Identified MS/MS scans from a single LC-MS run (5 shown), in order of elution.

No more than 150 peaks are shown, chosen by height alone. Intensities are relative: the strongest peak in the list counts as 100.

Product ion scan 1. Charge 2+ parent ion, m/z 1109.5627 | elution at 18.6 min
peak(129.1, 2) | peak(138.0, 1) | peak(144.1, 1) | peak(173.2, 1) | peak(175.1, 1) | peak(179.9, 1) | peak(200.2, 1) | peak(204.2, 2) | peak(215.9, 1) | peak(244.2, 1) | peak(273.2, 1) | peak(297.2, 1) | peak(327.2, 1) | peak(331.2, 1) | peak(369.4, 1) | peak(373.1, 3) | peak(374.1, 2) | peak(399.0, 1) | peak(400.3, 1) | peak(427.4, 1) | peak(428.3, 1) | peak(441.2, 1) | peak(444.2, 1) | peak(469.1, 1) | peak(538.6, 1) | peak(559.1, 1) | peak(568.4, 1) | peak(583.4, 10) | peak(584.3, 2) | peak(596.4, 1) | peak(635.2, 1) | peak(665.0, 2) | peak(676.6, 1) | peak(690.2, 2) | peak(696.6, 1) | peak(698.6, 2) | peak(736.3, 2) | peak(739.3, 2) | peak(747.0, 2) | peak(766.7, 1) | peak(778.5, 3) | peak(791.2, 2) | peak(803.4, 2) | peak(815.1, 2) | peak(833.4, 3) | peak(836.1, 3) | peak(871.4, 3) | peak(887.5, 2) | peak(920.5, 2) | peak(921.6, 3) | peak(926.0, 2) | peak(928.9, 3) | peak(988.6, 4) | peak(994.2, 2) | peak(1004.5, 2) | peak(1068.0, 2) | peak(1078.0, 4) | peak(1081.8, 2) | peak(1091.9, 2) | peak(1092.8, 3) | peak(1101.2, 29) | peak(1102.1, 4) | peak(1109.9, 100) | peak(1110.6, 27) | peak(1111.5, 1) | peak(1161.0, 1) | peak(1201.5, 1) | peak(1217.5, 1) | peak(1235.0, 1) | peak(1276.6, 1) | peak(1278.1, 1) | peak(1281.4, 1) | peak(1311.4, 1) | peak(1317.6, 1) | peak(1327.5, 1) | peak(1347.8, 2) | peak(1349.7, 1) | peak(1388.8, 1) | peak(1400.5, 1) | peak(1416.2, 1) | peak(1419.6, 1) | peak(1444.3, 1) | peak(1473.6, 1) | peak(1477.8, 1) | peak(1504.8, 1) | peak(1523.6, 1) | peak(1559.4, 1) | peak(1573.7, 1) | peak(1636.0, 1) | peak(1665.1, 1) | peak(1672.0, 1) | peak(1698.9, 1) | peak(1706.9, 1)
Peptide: EIGQQGQENADKSHIPLPTR [confident, 99%]
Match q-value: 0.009; Residues the ladder does not order: E1-I2, G3-Q4, Q5-G6, Q7-K12, H14-I15, P16-L17, P18-T19
Matched peaks: y1 = 175.1, y3 = 373.1, b4 = 428.3, y4-NH3 = 469.1, y5 = 583.4, y5 13C = 584.3, b6-NH3 = 596.4, y14(2+) = 803.4, y7 = 833.4, y8 = 920.5, y18(2+) = 988.6, y11-NH3 = 1217.5, b12-NH3 = 1281.4

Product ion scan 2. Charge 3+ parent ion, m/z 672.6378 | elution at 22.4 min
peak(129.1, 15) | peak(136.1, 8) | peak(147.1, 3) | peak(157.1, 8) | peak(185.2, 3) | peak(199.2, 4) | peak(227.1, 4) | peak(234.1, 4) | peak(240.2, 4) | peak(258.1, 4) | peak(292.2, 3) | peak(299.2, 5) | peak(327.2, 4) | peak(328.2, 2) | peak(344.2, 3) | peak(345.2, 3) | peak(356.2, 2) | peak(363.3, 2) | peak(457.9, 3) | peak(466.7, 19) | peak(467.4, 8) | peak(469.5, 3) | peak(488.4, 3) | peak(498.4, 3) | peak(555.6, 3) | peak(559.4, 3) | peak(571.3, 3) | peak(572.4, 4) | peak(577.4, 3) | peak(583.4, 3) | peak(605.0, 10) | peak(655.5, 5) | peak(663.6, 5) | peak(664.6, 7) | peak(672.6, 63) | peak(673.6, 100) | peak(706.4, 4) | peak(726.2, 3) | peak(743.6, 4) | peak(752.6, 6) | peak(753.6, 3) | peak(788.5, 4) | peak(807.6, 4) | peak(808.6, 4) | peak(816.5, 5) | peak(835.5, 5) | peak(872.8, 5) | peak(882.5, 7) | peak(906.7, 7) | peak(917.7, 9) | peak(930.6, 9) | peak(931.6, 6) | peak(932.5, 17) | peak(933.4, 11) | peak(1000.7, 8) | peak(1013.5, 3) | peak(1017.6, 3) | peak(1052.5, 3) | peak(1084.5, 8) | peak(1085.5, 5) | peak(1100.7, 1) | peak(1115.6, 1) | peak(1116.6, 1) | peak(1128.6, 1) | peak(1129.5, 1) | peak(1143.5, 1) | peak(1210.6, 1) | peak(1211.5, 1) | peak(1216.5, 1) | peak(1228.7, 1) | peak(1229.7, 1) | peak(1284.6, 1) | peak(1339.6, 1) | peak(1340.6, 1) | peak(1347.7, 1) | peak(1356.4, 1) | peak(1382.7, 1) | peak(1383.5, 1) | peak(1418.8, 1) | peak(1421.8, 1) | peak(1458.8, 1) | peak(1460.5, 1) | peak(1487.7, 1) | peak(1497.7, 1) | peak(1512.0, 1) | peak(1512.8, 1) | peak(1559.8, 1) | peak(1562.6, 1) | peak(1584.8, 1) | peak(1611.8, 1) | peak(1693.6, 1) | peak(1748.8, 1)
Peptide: GVDNGRAPDMAPEEVDESK [confident, 99%]
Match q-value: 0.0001; Species: Mus musculus; Residues the ladder does not order: G1-V2, N4-D9, V15-D16
Matched peaks: a2 or y1-H2O = 129.1, y1 = 147.1, b2 = 157.1, y2 = 234.1, y3 = 363.3, y8(2+) = 466.7, b10-H2O(2+) = 498.4, a6 = 571.3, y5 = 577.4, y6 = 706.4, y7 = 835.5, y16(2+) = 872.8, b9 = 882.5, y17(2+) = 930.6, y8 = 932.5, y8 13C = 933.4, b10 = 1013.5, b11 = 1084.5, b11 13C = 1085.5, y10-H2O = 1116.6

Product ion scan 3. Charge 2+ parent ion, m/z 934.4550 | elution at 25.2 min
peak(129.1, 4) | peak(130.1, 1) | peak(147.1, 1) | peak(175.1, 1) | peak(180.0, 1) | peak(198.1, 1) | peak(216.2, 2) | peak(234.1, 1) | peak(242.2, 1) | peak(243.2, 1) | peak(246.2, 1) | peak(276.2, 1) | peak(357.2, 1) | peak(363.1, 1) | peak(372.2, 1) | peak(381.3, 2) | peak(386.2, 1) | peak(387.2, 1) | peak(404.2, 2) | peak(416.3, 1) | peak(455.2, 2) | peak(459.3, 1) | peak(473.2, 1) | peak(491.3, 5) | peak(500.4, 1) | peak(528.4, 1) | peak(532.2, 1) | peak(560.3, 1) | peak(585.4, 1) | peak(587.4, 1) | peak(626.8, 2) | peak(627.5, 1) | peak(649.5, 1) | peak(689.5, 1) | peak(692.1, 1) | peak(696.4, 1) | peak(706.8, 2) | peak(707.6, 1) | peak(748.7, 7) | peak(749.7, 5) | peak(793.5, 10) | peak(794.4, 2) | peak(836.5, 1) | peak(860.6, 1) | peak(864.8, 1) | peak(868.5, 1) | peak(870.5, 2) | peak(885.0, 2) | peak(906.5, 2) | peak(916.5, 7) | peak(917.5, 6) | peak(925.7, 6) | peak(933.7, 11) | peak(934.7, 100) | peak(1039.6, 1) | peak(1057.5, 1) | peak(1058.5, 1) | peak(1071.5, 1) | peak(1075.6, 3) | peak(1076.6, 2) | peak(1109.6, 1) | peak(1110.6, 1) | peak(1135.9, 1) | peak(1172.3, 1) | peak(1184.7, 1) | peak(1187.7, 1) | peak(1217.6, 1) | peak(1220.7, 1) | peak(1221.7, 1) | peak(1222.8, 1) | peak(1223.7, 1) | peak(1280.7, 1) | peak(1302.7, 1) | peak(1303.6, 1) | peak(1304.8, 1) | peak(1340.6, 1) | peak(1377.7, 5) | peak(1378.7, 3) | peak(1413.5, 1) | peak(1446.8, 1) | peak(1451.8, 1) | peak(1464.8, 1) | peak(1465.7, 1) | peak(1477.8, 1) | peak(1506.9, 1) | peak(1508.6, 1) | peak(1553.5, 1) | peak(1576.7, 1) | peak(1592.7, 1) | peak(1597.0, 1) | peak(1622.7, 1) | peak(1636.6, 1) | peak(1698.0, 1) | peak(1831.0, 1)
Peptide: MGSKSPGNTSQPPAFFSK [confident, 99%]
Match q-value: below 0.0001; Species: Mus musculus; Residues the ladder does not order: M1-S3, T9-Q11, P13-A14
Matched peaks: y1-H2O = 129.1, y1 = 147.1, y2-H2O = 216.2, y2 = 234.1, b3 = 276.2, y3 = 381.3, b4-H2O = 386.2, b4 = 404.2, b5-H2O = 473.2, b5 = 491.3, y4 = 528.4, a6 = 560.3, b7-H2O = 627.5, y13(2+) = 689.5, y6 = 696.4, y7 = 793.5, y7 13C = 794.4, precursor-H2O(2+) = 925.7, b11-H2O = 1057.5, b11 = 1075.6, b11 13C = 1076.6, y10 = 1109.6, y10 13C = 1110.6, y11 = 1223.7, y12 = 1280.7, b14 = 1340.6, y13 = 1377.7, y13 13C = 1378.7, y14-H2O = 1446.8, y14 = 1464.8, y14 13C = 1465.7

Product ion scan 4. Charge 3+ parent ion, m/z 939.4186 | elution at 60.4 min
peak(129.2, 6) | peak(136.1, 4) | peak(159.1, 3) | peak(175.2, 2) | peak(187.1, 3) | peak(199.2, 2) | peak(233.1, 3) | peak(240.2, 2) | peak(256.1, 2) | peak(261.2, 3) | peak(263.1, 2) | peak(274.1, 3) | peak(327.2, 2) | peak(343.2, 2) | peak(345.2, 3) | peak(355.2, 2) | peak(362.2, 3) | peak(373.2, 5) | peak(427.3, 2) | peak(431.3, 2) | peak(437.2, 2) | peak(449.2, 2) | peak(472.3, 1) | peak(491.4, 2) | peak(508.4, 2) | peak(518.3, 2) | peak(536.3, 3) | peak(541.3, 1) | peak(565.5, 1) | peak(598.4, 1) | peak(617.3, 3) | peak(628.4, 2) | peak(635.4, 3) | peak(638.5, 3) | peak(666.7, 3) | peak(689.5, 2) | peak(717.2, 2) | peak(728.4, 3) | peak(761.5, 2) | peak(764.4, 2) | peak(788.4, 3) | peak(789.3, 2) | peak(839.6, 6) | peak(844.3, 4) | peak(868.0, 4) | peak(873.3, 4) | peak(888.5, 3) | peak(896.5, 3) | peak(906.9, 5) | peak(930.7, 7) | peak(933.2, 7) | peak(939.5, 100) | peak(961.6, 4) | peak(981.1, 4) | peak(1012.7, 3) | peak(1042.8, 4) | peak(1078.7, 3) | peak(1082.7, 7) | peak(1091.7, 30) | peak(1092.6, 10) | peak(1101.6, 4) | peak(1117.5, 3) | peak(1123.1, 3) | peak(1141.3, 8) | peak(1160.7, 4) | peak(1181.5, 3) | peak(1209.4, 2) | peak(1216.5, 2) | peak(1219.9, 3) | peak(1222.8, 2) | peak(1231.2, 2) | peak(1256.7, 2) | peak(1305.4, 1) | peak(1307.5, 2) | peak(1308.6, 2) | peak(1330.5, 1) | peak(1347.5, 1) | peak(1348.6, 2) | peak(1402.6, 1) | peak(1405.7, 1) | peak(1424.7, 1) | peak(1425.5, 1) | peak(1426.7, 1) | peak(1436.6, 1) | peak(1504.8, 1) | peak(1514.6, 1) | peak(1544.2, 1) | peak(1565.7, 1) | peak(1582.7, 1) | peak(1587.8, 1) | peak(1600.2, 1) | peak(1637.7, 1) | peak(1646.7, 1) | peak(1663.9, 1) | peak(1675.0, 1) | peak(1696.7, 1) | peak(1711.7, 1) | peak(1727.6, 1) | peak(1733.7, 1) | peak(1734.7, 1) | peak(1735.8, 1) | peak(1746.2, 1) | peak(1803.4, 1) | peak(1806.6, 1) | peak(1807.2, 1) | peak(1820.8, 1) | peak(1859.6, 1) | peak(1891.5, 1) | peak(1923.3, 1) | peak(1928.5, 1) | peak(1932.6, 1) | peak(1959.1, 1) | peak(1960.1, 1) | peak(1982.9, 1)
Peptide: GTDVYVPYTSPSLESCDEGFQHQEK [confident, 99%]
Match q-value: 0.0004; Species: Mus musculus; Residues the ladder does not order: G1-T2, S10-L13, S15-C16, D17-E18, G19-Q21, H22-K25
Matched peaks: y1-H2O = 129.2, imm(Y) = 136.1, b2 = 159.1, b4(2+) = 187.1, b3-H2O = 256.1, b3 = 274.1, a4 = 345.2, b4-H2O = 355.2, b4 = 373.2, y7(2+) = 437.2, b5-H2O = 518.3, b5 = 536.3, y4 = 541.3, b6-H2O = 617.3, b6 = 635.4, y7 = 873.3, y17(2+) = 961.6, y18(2+) = 1042.8, y19-H2O(2+) = 1082.7, y19(2+) = 1091.7, y9 = 1117.5, y20(2+) = 1141.3, y21(2+) = 1222.8, y11 = 1307.5, y11 13C = 1308.6, y12 = 1436.6, y16 = 1820.8

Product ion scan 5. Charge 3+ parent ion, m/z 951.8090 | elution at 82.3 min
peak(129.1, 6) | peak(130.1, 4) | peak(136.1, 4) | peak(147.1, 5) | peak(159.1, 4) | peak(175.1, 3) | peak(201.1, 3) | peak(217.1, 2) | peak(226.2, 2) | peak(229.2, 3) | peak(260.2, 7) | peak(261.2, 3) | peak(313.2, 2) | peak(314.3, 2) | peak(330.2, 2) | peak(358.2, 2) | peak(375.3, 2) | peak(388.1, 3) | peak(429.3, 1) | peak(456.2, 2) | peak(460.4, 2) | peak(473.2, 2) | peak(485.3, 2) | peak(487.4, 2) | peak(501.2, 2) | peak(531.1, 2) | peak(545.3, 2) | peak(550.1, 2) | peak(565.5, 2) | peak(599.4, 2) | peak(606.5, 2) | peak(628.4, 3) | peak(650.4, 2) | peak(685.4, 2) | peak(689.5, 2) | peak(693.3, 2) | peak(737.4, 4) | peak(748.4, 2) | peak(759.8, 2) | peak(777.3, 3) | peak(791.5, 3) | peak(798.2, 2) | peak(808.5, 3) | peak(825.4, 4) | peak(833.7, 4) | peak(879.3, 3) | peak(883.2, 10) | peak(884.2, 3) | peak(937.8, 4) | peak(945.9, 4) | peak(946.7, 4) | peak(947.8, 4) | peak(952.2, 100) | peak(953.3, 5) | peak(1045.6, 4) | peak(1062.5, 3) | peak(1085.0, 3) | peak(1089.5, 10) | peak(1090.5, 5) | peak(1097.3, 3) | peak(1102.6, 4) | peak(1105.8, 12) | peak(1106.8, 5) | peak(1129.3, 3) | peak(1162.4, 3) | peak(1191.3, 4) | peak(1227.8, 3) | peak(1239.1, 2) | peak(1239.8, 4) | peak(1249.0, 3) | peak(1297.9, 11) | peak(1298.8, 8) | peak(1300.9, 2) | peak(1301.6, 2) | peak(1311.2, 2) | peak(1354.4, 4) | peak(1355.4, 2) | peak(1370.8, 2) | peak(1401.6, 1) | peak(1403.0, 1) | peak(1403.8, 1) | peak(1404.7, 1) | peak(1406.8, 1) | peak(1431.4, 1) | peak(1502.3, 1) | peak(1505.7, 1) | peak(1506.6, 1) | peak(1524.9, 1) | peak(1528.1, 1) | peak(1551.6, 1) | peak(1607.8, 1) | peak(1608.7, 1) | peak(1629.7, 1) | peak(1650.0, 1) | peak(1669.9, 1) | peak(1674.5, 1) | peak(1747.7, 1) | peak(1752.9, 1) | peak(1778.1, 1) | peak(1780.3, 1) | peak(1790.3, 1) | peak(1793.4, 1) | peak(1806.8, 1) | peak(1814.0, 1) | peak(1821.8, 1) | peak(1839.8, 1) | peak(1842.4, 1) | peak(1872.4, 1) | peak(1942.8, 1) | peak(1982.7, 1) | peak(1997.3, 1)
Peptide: RGSGDTSSLIDPDTSLSELRDIYDLK [fairly confident, 90%]
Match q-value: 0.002; Species: Mus musculus; Residues the ladder does not order: R1-G4, T6-S7, L9-D11, P12-D13, T14-Y23
Matched peaks: imm(Y) = 136.1, y1 = 147.1, y2 = 260.2, a4 = 330.2, b4 = 358.2, y3 = 375.3, b5-NH3 = 456.2, b5 = 473.2, b11(2+) = 545.3, b8 = 748.4, y13(2+) = 777.3, y15(2+) = 883.2, precursor-H2O(3+) = 945.9, b11 = 1089.5, b11 13C = 1090.5, y19(2+) = 1097.3, y21(2+) = 1191.3, y22(2+) = 1249.0, b24(2+) = 1297.9, b13 = 1301.6, b25(2+) = 1354.4

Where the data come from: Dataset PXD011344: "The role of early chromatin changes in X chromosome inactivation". Origin (species): Mus musculus. enzyme=trypsin. The instrument was Orbitrap Fusion, and the fragmentation method was HCD. Expect fragment mass errors of up to 0.5 m/z.